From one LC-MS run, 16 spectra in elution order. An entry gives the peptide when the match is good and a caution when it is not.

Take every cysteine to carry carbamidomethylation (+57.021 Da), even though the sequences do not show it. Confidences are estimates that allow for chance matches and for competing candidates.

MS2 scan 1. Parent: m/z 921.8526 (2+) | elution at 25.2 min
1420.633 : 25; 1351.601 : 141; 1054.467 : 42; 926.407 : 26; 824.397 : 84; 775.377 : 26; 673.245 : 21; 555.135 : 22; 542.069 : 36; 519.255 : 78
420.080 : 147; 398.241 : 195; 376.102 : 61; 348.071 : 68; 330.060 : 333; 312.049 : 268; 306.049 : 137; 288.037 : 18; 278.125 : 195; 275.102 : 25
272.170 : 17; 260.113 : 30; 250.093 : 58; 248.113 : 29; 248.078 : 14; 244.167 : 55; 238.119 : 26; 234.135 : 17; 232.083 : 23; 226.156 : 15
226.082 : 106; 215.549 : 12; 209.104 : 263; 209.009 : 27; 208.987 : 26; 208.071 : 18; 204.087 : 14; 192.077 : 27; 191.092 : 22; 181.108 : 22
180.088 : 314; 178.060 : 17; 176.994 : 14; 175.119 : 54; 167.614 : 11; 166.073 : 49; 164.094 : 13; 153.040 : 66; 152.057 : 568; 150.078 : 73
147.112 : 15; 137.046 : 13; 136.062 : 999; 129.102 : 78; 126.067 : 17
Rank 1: AHS(ph)PAEGASSESSS(ph)PGPK (toss-up); AHS(ph)PAEGASSES(ph)SSPGPK (long shot); AHS(ph)PAEGASSESS(ph)SPGPK (long shot); AHS(ph)PAEGASS(ph)ESSSPGPK (long shot)
The fragments leave the site open.
Source protein: Folliculin (Flcn, Q8QZS3); Precursor neutral mass: 1841.691 Da
Fragment assignments for the leading candidate:
m/z 129.10: y1-H2O
m/z 147.11: y1
m/z 181.11: a2
m/z 191.09: b2-H2O
m/z 209.10: b2
m/z 226.16: y2-H2O
m/z 244.17: y2
m/z 278.13: b3-H3PO4
m/z 376.10: b3
m/z 398.24: y4

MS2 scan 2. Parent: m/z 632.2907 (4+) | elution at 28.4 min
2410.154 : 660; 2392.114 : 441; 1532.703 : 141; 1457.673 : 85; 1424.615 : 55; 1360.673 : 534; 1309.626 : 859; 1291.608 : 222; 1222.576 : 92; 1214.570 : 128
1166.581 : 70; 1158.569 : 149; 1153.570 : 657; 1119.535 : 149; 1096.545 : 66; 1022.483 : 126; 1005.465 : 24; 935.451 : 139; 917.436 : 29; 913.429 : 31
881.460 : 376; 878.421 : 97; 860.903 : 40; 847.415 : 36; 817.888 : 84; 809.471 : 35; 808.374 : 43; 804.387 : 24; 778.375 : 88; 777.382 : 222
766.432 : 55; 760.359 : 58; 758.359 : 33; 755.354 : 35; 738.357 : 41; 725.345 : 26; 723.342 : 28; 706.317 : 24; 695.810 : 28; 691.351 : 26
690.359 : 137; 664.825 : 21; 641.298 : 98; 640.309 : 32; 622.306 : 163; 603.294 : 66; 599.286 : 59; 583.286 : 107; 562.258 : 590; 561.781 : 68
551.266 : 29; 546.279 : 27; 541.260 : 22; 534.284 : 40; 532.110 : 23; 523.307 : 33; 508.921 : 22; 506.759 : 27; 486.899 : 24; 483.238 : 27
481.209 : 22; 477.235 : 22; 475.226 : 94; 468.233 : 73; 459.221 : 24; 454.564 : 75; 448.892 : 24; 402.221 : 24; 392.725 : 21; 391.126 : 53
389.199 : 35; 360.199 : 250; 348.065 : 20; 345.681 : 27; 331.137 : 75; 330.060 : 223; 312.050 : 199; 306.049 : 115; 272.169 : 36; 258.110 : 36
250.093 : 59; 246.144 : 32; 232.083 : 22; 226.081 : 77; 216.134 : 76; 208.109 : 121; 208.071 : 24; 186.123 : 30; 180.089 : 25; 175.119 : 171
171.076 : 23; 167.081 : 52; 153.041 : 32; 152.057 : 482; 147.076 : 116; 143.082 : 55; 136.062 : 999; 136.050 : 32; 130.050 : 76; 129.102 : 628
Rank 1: RVQRPEDASGGSS(ph)PSGTSKSDANR (likely); RVQRPEDASGGS(ph)SPSGTSKSDANR (long shot)
The fragments leave the site open.
Source protein: Ena/VASP-like protein (Evl, P70429); Precursor neutral mass: 2525.134 Da
Fragment assignments for the leading candidate:
m/z 175.12: y1
m/z 345.68: y6^2
m/z 360.20: y3
m/z 389.20: y7^2
m/z 459.22: y9-H2O^2
m/z 468.23: y9^2
m/z 475.23: y4
m/z 523.31: b4-NH3
m/z 551.27: y11-H2O^2
m/z 562.26: y5
m/z 690.36: y6
m/z 760.36: y7-NH3
m/z 766.43: b6
m/z 777.38: y7
m/z 878.42: y8
m/z 881.46: b7
m/z 917.44: y9-H2O
m/z 935.45: y9
m/z 1005.47: y10-NH3
m/z 1022.48: y10
m/z 1096.55: b10
m/z 1119.54: y11
m/z 1153.57: b11
m/z 1222.58: b12-H2O
m/z 1309.63: b13-H3PO4

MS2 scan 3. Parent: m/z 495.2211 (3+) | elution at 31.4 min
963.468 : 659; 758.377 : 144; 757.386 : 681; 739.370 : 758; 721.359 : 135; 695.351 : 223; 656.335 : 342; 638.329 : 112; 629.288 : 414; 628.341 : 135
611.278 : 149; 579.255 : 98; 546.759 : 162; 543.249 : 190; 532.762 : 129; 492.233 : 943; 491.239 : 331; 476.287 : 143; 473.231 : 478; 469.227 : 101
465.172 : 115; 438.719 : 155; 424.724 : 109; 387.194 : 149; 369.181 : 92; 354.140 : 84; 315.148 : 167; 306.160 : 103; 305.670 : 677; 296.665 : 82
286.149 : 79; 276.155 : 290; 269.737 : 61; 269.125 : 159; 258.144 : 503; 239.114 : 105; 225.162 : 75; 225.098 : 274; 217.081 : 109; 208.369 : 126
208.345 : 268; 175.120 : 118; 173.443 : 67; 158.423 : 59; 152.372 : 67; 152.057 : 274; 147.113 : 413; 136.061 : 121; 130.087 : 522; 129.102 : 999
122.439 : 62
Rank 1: ERTSS(ph)LTHSEEK (toss-up); ERTS(ph)SLTHSEEK (long shot); ERT(ph)SSLTHSEEK (long shot); ERTSSLT(ph)HSEEK (long shot)
The fragments leave the site open.
Source protein: Ran-binding protein 3 (Ranbp3, Q9CT10); Precursor neutral mass: 1482.641 Da
Fragment assignments for the leading candidate:
m/z 129.10: y1-H2O
m/z 130.09: y1-NH3
m/z 147.11: y1
m/z 217.08: int(SE)
m/z 225.10: int(HS)
m/z 239.11: int(TH)
m/z 258.14: y2-H2O
m/z 269.13: b2-NH3
m/z 276.16: y2
m/z 286.15: b2
m/z 315.15: y5^2
m/z 354.14: int(HSE)
m/z 369.18: b3-H2O
m/z 387.19: b3
m/z 491.24: b9-H3PO4^2
m/z 492.23: y4
m/z 543.25: b5-H3PO4
m/z 611.28: y5-H2O
m/z 629.29: y5
m/z 656.34: b6-H3PO4
m/z 757.39: b7-H3PO4

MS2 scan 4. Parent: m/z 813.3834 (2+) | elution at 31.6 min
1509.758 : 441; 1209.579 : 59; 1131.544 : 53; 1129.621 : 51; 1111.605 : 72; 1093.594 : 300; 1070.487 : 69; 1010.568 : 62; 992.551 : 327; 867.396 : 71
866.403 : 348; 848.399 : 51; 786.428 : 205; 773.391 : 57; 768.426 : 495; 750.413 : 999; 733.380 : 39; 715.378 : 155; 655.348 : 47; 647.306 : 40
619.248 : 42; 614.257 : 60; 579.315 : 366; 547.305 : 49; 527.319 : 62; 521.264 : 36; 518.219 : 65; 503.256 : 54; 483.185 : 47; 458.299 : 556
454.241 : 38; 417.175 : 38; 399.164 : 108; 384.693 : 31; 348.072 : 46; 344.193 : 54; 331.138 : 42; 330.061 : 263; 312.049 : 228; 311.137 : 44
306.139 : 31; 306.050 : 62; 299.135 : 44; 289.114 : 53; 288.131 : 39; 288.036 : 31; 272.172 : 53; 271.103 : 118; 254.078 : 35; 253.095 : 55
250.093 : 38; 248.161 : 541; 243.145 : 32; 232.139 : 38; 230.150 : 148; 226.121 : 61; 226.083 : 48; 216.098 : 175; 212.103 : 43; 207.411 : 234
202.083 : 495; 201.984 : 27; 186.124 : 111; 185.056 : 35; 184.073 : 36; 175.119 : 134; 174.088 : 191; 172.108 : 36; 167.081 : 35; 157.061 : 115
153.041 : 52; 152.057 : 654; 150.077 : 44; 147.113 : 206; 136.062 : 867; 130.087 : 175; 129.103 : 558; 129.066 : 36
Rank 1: NSSQTGGKPGSS(ph)PITK (very likely); NSSQTGGKPGS(ph)SPITK (long shot)
The fragments leave the site open.
Theoretical neutral mass: 1624.7458 Da; Intensity explained: 41%; Source protein: Mediator of RNA polymerase II transcription subunit 1 (Med1, Q925J9); Precursor neutral mass: 1624.752 Da; Residues whose order the peaks leave open: N1-S2, G6-K8, P9-S12, P13-I14
Fragment assignments for the leading candidate:
m/z 129.10: y1-H2O
m/z 130.09: y1-NH3
m/z 147.11: y1
m/z 174.09: a2
m/z 184.07: b2-H2O
m/z 185.06: b2-NH3
m/z 202.08: b2
m/z 216.10: int(TGG)
m/z 230.15: y2-H2O
m/z 243.15: int(GGK)
m/z 248.16: y2
m/z 271.10: b3-H2O
m/z 289.11: b3
m/z 344.19: int(TGGK)
m/z 399.16: b4-H2O
m/z 417.18: b4
m/z 458.30: y4
m/z 518.22: b5
m/z 527.32: y5-H3PO4
m/z 614.26: b7-H2O
m/z 619.25: int(PGSS(ph)PI)
m/z 768.43: y8-H3PO4
m/z 848.40: y8-H2O
m/z 866.40: y8
m/z 1010.57: y11-H3PO4
m/z 1070.49: b12-H3PO4
m/z 1111.61: y12-H3PO4
m/z 1209.58: y12

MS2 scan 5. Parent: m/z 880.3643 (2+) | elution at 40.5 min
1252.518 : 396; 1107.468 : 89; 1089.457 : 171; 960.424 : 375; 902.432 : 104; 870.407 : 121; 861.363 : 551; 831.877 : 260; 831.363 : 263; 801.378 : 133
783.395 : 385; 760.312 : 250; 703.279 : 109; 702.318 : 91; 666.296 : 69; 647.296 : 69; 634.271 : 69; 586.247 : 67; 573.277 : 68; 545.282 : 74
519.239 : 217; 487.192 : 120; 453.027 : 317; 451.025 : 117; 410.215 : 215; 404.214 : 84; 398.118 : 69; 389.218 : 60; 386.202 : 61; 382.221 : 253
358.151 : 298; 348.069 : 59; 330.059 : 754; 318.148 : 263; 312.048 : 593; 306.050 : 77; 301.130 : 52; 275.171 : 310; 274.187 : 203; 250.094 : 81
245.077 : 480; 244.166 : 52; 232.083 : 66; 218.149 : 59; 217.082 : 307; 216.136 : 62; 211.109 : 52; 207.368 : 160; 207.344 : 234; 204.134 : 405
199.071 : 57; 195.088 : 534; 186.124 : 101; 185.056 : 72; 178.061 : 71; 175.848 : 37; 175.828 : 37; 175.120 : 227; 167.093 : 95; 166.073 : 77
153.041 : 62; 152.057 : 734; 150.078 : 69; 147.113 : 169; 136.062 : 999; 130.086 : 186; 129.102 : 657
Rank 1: SKGHYEVTGS(ph)DDEAGK (near certain)
Theoretical neutral mass: 1758.7098 Da; Intensity explained: 41%; Source protein: AHNAK nucleoprotein (Ahnak, E9Q616); Precursor neutral mass: 1758.714 Da; Residues whose order the peaks leave open: S1-K2, G3-H4, G9-S10
Fragment assignments:
m/z 129.10: y1-H2O
m/z 130.09: y1-NH3
m/z 147.11: y1
m/z 186.12: y2-H2O
m/z 204.13: y2
m/z 216.14: b2
m/z 275.17: y3
m/z 358.15: int(GHY)
m/z 382.22: a4
m/z 386.20: y4-H2O
m/z 404.21: y4
m/z 410.22: b4
m/z 487.19: int(GHYE)
m/z 519.24: y5
m/z 545.28: a5
m/z 573.28: b5
m/z 634.27: y6
m/z 702.32: b6
m/z 703.28: y7-H3PO4
m/z 760.31: y8-H3PO4
m/z 801.38: b7
m/z 831.36: prec-H3PO4^2
m/z 861.36: y9-H3PO4
m/z 902.43: b8
m/z 960.42: y10-H3PO4
m/z 1089.46: y11-H3PO4
m/z 1252.52: y12-H3PO4

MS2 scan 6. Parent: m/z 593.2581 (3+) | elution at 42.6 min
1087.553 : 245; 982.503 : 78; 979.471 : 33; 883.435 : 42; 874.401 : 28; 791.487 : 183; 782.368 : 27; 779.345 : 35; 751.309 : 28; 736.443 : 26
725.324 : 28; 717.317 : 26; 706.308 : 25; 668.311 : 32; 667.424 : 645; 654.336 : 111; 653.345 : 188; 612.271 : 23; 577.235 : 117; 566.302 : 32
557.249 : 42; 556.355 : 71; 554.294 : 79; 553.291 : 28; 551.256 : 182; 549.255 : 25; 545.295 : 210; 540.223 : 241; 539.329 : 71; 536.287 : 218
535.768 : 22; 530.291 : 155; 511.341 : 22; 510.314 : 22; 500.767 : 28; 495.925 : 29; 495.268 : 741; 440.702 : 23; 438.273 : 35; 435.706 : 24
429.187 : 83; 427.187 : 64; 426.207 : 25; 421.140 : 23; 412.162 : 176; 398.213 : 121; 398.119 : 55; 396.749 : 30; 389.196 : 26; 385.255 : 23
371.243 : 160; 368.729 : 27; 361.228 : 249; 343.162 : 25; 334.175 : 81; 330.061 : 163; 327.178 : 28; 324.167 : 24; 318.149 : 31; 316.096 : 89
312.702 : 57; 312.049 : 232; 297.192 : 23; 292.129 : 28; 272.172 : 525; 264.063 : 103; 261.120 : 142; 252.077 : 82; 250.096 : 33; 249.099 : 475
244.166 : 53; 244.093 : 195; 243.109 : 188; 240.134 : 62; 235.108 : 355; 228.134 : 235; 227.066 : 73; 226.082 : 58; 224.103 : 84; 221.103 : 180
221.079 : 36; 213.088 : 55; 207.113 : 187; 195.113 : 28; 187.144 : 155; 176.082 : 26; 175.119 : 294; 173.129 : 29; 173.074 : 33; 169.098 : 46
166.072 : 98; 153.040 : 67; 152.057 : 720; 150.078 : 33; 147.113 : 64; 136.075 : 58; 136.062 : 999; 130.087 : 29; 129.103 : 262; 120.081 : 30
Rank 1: (pyro)-QHYQKETESAPGS(ph)PR (near certain)
Theoretical neutral mass: 1776.7468 Da; Intensity explained: 27%; Source protein: La-related protein 1 (Larp1, Q6ZQ58); Precursor neutral mass: 1776.752 Da; Residues whose order the peaks leave open: Q1-H2, E6-E8, S9-S13
Fragment assignments:
m/z 136.08: Imm-Y
m/z 175.12: y1
m/z 221.10: a2
m/z 249.10: b2
m/z 272.17: y2
m/z 398.21: y4-H3PO4
m/z 412.16: b3
m/z 429.19: int(HYQ)
m/z 440.70: b7-H2O^2
m/z 495.27: y5-H3PO4
m/z 540.22: b4
m/z 566.30: y6-H3PO4
m/z 653.35: y7-H3PO4
m/z 668.31: b5
m/z 751.31: y7
m/z 779.35: b6-H2O
m/z 883.44: y9-H3PO4

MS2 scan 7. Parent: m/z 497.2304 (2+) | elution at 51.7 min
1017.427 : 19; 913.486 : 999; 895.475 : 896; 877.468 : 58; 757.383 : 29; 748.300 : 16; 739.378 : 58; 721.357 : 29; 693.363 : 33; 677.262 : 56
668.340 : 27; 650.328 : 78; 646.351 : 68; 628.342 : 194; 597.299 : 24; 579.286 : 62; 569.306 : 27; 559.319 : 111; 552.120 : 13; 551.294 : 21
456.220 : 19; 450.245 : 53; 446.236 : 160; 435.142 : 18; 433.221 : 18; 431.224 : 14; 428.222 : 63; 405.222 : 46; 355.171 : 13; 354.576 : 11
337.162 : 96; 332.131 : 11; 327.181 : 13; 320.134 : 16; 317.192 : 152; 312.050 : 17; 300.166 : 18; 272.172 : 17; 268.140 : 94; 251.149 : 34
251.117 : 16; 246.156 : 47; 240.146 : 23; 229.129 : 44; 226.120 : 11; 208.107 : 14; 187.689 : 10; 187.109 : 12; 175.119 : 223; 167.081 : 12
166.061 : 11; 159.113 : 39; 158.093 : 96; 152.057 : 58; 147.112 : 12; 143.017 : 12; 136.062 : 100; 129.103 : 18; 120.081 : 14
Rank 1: (pyro)-QRS(ph)LEAAR (near certain)
Theoretical neutral mass: 992.4441 Da; Intensity explained: 37%; Source protein: Intersectin-1 (Itsn1, Q9Z0R4); Precursor neutral mass: 992.446 Da; Residues whose order the peaks leave open: Q1-R2
Fragment assignments:
m/z 158.09: y1-NH3
m/z 175.12: y1
m/z 229.13: y2-NH3
m/z 240.15: a2
m/z 246.16: y2
m/z 251.12: b2-NH3
m/z 268.14: b2
m/z 300.17: y3-NH3
m/z 317.19: y3
m/z 337.16: b3-H3PO4
m/z 428.22: y4-H2O
m/z 435.14: b3
m/z 446.24: y4
m/z 450.25: b4-H3PO4
m/z 559.32: y5
m/z 579.29: b5-H3PO4
m/z 628.34: y6-H3PO4
m/z 650.33: b6-H3PO4
m/z 677.26: b5
m/z 721.36: b7-H3PO4
m/z 748.30: b6

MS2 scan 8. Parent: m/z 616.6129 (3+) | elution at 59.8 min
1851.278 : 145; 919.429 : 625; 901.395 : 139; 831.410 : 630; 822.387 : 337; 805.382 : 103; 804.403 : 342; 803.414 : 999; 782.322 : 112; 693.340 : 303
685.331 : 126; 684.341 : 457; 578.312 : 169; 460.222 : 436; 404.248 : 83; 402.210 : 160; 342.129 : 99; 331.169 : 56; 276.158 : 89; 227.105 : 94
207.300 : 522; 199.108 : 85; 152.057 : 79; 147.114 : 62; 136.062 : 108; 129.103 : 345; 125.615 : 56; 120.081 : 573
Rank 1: ASSRVS(ph)GGFPEDSSKEK (very likely); AS(ph)SRVSGGFPEDSSKEK (long shot); ASS(ph)RVSGGFPEDSSKEK (long shot)
The fragments leave the site open.
Theoretical neutral mass: 1846.8098 Da; Intensity explained: 64%; Source protein: Syntaxin-7 (Stx7, O70439); Precursor neutral mass: 1846.817 Da; Residues whose order the peaks leave open: A1-R4, V5-G8
Fragment assignments for the leading candidate:
m/z 120.08: Imm-F
m/z 129.10: y1-H2O
m/z 147.11: y1
m/z 199.11: int(PE-CO)
m/z 227.11: int(PE)
m/z 276.16: y2
m/z 342.13: int(PED)
m/z 402.21: b4
m/z 404.25: y3
m/z 460.22: y8^2
m/z 578.31: y5
m/z 684.34: b8-H3PO4
m/z 693.34: y6
m/z 782.32: b8
m/z 822.39: y7
m/z 831.41: b9-H3PO4
m/z 919.43: y8

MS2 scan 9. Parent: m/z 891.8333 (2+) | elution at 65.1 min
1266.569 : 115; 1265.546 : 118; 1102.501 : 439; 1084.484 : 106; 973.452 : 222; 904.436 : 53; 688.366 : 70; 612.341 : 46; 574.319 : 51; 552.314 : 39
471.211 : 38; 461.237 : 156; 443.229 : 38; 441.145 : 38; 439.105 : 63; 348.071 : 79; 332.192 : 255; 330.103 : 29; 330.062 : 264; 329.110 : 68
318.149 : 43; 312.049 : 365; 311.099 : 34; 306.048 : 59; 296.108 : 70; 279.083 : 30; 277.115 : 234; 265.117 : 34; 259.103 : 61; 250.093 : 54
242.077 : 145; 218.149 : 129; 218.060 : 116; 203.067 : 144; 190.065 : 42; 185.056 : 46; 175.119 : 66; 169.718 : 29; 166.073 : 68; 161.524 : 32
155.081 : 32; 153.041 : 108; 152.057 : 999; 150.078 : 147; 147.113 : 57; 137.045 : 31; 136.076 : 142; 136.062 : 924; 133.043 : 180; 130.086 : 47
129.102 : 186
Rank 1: DSGCYES(ph)SENLENAK (near certain)
Theoretical neutral mass: 1781.6451 Da; Intensity explained: 36%; Source protein: SAM and SH3 domain-containing protein 1 (Sash1, P59808); Precursor neutral mass: 1781.652 Da; Residues whose order the peaks leave open: D1-S2, G3-S7, S8-E9
Fragment assignments:
m/z 129.10: y1-H2O
m/z 130.09: y1-NH3
m/z 133.04: Imm-C(cam)
m/z 136.08: Imm-Y
m/z 147.11: y1
m/z 185.06: b2-H2O
m/z 203.07: b2
m/z 218.15: y2
m/z 242.08: b3-H2O
m/z 332.19: y3
m/z 443.23: y4-H2O
m/z 461.24: y4
m/z 574.32: y5
m/z 688.37: y6
m/z 904.44: y8
m/z 973.45: y9-H3PO4
m/z 1102.50: y10-H3PO4
m/z 1265.55: y11-H3PO4

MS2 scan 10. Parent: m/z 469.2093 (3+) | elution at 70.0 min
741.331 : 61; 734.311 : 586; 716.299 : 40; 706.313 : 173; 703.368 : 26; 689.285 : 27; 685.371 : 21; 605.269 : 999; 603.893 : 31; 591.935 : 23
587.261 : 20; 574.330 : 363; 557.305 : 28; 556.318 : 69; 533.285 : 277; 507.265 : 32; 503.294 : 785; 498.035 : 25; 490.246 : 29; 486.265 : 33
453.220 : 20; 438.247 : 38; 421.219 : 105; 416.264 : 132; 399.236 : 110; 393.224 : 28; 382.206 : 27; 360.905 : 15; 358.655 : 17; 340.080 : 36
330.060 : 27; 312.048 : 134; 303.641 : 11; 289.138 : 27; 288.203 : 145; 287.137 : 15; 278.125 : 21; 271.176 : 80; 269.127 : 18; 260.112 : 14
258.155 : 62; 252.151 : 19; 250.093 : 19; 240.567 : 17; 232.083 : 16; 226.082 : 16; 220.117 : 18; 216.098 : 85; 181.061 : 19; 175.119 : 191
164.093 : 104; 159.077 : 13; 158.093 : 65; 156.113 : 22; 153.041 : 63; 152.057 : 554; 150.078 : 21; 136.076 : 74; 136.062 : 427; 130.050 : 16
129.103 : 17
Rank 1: RTYS(ph)DEASQLR (near certain)
Theoretical neutral mass: 1404.6035 Da; Intensity explained: 62%; Source protein: Rab11 family-interacting protein 5 (Rab11fip5, Q8R361); Precursor neutral mass: 1404.606 Da; Residues whose order the peaks leave open: R1-T2, S4-D5
Fragment assignments:
m/z 136.08: Imm-Y
m/z 158.09: y1-NH3
m/z 159.08: int(AS)
m/z 175.12: y1
m/z 216.10: int(SQ)
m/z 252.15: y4^2
m/z 258.16: b2
m/z 269.13: int(ASQ-H2O)
m/z 271.18: y2-NH3
m/z 287.14: int(ASQ)
m/z 288.20: y2
m/z 393.22: a3
m/z 399.24: y3-NH3
m/z 416.26: y3
m/z 421.22: b3
m/z 486.27: y4-NH3
m/z 490.25: b4-H3PO4
m/z 503.29: y4
m/z 556.32: y5-H2O
m/z 557.31: y5-NH3
m/z 574.33: y5
m/z 605.27: b5-H3PO4
m/z 703.37: y6
m/z 734.31: b6-H3PO4

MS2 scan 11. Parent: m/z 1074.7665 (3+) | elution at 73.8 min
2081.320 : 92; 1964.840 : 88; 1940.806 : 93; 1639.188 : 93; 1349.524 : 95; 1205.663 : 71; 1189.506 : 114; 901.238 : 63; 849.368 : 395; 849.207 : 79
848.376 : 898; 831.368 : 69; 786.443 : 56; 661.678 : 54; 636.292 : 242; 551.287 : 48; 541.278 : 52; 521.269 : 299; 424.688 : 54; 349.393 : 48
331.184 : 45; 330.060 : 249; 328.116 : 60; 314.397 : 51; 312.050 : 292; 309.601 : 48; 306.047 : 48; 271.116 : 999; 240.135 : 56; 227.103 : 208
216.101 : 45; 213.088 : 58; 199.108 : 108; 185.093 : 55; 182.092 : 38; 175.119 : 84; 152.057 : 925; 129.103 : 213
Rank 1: LEKQNST(ph)PESDYDNTACDPEPDDTGSTR (long shot); LEKQNS(ph)TPESDYDNTACDPEPDDTGSTR (long shot); LEKQNSTPESDY(ph)DNTACDPEPDDTGSTR (long shot); LEKQNSTPES(ph)DYDNTACDPEPDDTGSTR (long shot)
The fragments leave the site open.
Precursor neutral mass: 3221.278 Da
Fragment assignments for the leading candidate:
m/z 175.12: y1
m/z 328.12: int(PDD)
m/z 424.69: y8^2
m/z 521.27: y5
m/z 636.29: y6
m/z 848.38: y8
m/z 1189.51: y11
m/z 1349.52: y12

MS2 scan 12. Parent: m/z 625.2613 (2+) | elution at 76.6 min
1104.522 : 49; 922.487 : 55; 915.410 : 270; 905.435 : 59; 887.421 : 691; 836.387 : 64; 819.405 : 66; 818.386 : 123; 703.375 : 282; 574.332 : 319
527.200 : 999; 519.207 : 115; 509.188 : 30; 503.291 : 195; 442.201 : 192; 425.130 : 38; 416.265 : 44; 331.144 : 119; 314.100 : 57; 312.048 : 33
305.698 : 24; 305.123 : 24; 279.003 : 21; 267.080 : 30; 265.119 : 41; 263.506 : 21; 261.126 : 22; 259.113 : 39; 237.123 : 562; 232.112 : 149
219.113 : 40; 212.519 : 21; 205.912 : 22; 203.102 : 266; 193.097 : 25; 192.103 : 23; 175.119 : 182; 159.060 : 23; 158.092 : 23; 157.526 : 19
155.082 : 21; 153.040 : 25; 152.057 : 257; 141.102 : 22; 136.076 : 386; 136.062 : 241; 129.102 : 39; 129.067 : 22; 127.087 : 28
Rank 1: TYS(ph)DEASQLR (near certain)
Theoretical neutral mass: 1248.5024 Da; Intensity explained: 42%; Source protein: Rab11 family-interacting protein 5 (Rab11fip5, Q8R361); Precursor neutral mass: 1248.508 Da; Residues whose order the peaks leave open: T1-Y2, S3-D4, Q8-L9
Fragment assignments:
m/z 136.08: Imm-Y
m/z 158.09: y1-NH3
m/z 175.12: y1
m/z 237.12: a2
m/z 265.12: b2
m/z 416.27: y3
m/z 503.29: y4
m/z 574.33: y5
m/z 703.38: y6
m/z 887.42: y8-H3PO4

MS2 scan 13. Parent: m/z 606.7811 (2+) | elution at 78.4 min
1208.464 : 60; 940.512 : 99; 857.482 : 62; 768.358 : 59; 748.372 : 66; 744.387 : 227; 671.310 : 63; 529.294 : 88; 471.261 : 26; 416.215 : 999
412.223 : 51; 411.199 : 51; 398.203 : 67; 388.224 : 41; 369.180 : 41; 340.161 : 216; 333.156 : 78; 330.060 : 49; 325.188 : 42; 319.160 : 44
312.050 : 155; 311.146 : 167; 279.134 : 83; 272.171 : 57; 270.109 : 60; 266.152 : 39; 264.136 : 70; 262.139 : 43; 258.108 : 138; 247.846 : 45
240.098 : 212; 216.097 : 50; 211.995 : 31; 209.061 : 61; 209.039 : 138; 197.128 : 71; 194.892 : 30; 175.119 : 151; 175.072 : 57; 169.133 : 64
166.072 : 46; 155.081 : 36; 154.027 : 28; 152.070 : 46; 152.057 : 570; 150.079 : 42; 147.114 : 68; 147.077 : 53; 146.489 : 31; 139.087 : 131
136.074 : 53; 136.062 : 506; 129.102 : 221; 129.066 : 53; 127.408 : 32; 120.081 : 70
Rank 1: SST(ph)LSQLPGDK (very likely)
Theoretical neutral mass: 1211.5435 Da; Intensity explained: 36%; Source protein: C-Jun-amino-terminal kinase-interacting protein 4 (Spag9, Q58A65); Precursor neutral mass: 1211.548 Da; Residues whose order the peaks leave open: S5-Q6
Fragment assignments:
m/z 129.10: y1-H2O
m/z 147.08: a2
m/z 147.11: y1
m/z 175.07: b2
m/z 258.11: b3-H3PO4
m/z 262.14: y2
m/z 270.11: int(PGD)
m/z 319.16: y3
m/z 398.20: y4-H2O
m/z 416.22: y4
m/z 529.29: y5
m/z 744.39: y7
m/z 857.48: y8
m/z 940.51: y9-H3PO4

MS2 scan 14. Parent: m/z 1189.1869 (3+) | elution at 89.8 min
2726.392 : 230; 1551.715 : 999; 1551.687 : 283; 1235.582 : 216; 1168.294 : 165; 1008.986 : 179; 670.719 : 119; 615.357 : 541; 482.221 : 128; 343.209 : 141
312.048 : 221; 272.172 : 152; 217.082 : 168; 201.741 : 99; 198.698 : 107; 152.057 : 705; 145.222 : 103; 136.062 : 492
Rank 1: TDSFSNTASSPDATS(ph)PTGPLPSDQHQEDSGKAPR (toss-up); TDSFSNTASSPDAT(ph)SPTGPLPSDQHQEDSGKAPR (long shot); TDSFSNTASS(ph)PDATSPTGPLPSDQHQEDSGKAPR (long shot)
The fragments leave the site open.
Precursor neutral mass: 3564.539 Da
Fragment assignments for the leading candidate:
m/z 217.08: b2
m/z 272.17: y2
m/z 343.21: y3
m/z 615.36: y6
m/z 1008.99: y19^2
m/z 1235.58: y11-NH3
m/z 1551.72: y14

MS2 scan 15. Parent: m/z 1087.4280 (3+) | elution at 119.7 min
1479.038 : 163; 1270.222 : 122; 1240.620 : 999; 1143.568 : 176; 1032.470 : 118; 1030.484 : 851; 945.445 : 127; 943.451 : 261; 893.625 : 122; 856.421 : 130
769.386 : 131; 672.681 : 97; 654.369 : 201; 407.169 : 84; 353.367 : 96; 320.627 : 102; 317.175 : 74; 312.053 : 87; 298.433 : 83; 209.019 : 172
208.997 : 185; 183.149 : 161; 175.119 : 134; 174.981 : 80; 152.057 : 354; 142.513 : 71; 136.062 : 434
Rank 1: ES(ph)HAASNDSDSELEDAS(ph)DPLSSSDASALHR (long shot); ES(ph)HAASNDS(ph)DSELEDASDPLSSSDASALHR (long shot); ES(ph)HAASNDSDS(ph)ELEDASDPLSSSDASALHR (long shot); ES(ph)HAAS(ph)NDSDSELEDASDPLSSSDASALHR (long shot)
The fragments leave the site open.
Precursor neutral mass: 3259.262 Da
Fragment assignments for the leading candidate:
m/z 175.12: y1
m/z 407.17: b4-H3PO4
m/z 654.37: y6
m/z 769.39: y7
m/z 856.42: y8
m/z 943.45: y9
m/z 1030.48: y10
m/z 1143.57: y11
m/z 1240.62: y12

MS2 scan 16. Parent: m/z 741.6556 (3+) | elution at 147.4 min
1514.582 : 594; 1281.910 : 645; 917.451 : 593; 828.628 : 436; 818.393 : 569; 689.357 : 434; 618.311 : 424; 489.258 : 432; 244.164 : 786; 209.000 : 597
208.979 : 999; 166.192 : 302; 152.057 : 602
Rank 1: SSKAS(ph)LGS(ph)LEGEVEAEASSPK (long shot); S(ph)SKAS(ph)LGSLEGEVEAEASSPK (long shot); S(ph)S(ph)KASLGSLEGEVEAEASSPK (long shot); S(ph)SKASLGS(ph)LEGEVEAEASSPK (long shot)
The fragments leave the site open.
Precursor neutral mass: 2221.945 Da
Fragment assignments for the leading candidate:
m/z 244.16: y2
m/z 489.26: y5
m/z 618.31: y6
m/z 689.36: y7
m/z 818.39: y8
m/z 917.45: y9

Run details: The sample was prepared from Mus musculus. Peritoneal macrophage lysate (0.5 mg) reduced with TCEP, alkylated with chloroacetamide, trypsin digested; TiO2 phosphopeptide enrichment, HLB desalting; nano reversed-phase LC 240-min gradient, Q Exactive, top-12 data-dependent HCD; PEAKS search. The protease used was trypsin. These spectra were measured on Q Exactive HF.